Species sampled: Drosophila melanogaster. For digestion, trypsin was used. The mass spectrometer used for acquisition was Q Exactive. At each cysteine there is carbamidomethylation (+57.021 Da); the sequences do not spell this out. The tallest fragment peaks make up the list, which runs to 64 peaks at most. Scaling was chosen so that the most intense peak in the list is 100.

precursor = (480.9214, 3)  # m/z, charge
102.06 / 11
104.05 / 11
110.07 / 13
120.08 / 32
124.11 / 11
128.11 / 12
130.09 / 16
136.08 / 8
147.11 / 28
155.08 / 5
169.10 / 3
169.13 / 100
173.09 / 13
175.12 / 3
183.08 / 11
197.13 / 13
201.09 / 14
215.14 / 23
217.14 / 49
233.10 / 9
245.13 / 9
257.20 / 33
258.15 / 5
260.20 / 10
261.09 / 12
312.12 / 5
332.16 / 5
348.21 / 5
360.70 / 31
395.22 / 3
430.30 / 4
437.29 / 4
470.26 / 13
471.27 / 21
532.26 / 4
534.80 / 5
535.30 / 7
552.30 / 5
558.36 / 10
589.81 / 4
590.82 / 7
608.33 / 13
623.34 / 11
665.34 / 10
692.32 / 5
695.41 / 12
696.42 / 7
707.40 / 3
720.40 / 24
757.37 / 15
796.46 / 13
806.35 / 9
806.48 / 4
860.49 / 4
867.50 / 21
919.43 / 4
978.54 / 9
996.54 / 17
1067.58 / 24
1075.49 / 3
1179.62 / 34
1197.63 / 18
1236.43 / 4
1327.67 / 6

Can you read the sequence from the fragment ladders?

Converting the precursor at m/z 480.9214 (3+) to neutral mass gives 1439.742 Da.

y ions, from the C-terminus, starting at water plus a proton (19.018):
y1 147.11: +128.09 = K
y2 260.20: +113.09 = L/I
y4 430.30: +170.10 = a gap that fits A + V, or G + L/I (order open)
y5 558.36: +128.06 = Q
y6 695.41: +137.05 = H
y7 796.46: +101.05 = T
y8 867.50: +71.04 = A
y9 996.54: +129.04 = E
y10 1067.58: +71.04 = A
y12 1327.67: +260.09 = a gap that fits E + M (order open)
What is left from the last y ion to MH+: 113.08 = L/I

Sequence with mass gaps: L[260.09]AEATHQ[170.10]LK. Mass does not tell L from I, so L stands for either.

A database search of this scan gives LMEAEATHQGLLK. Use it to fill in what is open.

Gap 260.09 -> ME (260.083)
Gap 170.10 -> GL (170.106)
Whole peptide: calculated 1439.744 Da, measured 1439.742.

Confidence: confident, 99%
What each peak is:
imm. E: 102.06
imm. M: 104.05
imm. H: 110.07
y(1)-NH3+: 130.09
y(1)+: 147.11
a(2)+: 217.14
b(2)+: 245.13
y(2)+: 260.20
y(6)++: 348.21
y(4)+: 430.30
y(5)+: 558.36
y(11)-H2O++: 589.81
y(6)+: 695.41
y(7)+: 796.46
y(8)+: 867.50
y(9)-H2O+: 978.54
y(9)+: 996.54
y(10)+: 1067.58
y(12)+: 1327.67